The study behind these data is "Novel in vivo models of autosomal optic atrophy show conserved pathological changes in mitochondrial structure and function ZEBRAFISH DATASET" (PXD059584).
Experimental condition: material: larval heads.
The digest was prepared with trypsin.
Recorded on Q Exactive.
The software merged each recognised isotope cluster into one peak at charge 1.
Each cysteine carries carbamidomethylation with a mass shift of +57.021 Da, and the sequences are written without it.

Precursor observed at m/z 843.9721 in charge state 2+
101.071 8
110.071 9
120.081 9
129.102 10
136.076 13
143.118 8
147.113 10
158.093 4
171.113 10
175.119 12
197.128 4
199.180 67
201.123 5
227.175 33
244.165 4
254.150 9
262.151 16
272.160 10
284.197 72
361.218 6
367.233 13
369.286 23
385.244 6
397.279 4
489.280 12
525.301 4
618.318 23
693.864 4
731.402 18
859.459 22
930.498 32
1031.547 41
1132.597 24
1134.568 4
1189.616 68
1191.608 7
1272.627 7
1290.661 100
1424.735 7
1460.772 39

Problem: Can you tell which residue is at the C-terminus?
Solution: Arginine [R].

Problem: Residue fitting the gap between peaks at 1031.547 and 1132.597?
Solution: The distance between the peaks is 101.050, which fits the residue mass of threonine (T), 101.048.

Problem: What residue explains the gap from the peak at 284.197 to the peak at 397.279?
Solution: A gap of 113.082 fits leucine or isoleucine (L/I), residue mass 113.084.

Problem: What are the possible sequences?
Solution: LIGLTGTTAQIEQVSR
Confidence: high
Other possibilities: none found

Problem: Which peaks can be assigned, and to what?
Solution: y1 175.119, y2 262.151, y3 361.218, y4 489.280, y5 618.318, y6 731.402, y7 859.459, y8 930.498, y9 1031.547, y10 1132.597, y11 1189.616, y12 1290.661, y14 1460.772, b2 227.175, b3 284.197, b4 397.279, y1-NH3 158.093, y13-NH3++ 693.864, a2 199.180, a4 369.286, internal IG-CO 143.118, internal IG 171.113, internal GLT-H2O 254.150, internal GLT 272.160, internal IGLT 385.244, immonium Q 101.071

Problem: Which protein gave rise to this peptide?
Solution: Protein SCO1 homolog, mitochondrial (sco1, E7FD19), residues 241 to 256.

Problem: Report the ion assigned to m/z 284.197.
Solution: You are looking at b3 at m/z 284.197, which corresponds to the first 3 residues (LIG), charge 1+.

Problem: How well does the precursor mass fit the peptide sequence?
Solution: The error is -0.9 ppm, given a calculated m/z of 843.9729.

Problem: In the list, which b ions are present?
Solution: b2, b3 and b4.